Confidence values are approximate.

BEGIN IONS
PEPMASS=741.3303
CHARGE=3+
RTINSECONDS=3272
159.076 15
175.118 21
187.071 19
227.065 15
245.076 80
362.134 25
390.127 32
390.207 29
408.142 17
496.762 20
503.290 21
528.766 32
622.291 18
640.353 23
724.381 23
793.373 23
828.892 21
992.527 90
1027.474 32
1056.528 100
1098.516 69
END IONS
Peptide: EDYASAGGTGAGEPTM[Oxidation]AHLSQR
Confidence in the match: fairly confident
Molecular formula: C90H140N28O36S | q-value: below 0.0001 | From protein: Gamma-glutamyltranspeptidase, putative (SPO0866, Q5LV36) | Species: Ruegeria pomeroyi | Measured neutral mass: 2220.969 Da | Residues the ladder does not order: E1-D2, A4-S5, G7-E13, P14-A17, S20-Q21
Assignments: 1056.528 [y9], 992.527 [y9-CH4SO], 245.076 [b2], 390.127 [b3-H2O], 528.766 [y9 2+], 390.207 [y3], 640.353 [y5], 793.373 [y16 2+], 828.892 [y17 2+], 175.118 [y1], 503.290 [y4], 187.071 [internal GE], 408.142 [b3], 227.065 [b2-H2O], 159.076 [internal AS]

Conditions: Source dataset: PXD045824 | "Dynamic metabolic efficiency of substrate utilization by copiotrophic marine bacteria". Organisms in this study: Alteromonas macleodii and Ruegeria pomeroyi DSS-3. Sample conditions: strain: DSS-3; material: cells; medium: acetate. The peptides result from digestion with trypsin. The instrument was Orbitrap Fusion.